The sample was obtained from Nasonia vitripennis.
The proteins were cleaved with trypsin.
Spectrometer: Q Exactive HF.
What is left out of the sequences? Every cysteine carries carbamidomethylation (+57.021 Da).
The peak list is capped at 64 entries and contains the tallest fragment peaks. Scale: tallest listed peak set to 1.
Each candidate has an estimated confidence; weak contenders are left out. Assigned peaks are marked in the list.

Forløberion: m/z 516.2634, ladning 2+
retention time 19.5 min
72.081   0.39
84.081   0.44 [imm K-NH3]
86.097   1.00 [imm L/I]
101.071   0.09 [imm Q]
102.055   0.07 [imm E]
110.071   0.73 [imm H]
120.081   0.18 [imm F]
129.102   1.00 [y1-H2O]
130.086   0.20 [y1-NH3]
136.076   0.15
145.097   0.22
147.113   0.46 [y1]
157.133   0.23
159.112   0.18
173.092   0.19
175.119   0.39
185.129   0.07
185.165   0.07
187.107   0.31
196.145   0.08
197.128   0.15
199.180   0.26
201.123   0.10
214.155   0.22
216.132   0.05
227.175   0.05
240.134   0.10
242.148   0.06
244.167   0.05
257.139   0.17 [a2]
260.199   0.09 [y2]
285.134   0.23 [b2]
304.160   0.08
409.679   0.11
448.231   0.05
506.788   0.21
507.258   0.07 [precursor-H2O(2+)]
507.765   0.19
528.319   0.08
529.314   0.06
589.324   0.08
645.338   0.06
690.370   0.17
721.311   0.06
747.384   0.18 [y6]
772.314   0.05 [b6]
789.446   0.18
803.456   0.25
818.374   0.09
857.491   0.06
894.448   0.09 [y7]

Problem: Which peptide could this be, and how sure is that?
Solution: HFTEEQLK
Conf.: good

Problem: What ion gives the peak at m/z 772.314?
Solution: The ion at m/z 772.314 is b6, corresponding to the first 6 residues (HFTEEQ), charge 1+.

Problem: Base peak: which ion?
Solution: It is imm L/I at m/z 86.097: the immonium ion of leucine or isoleucine.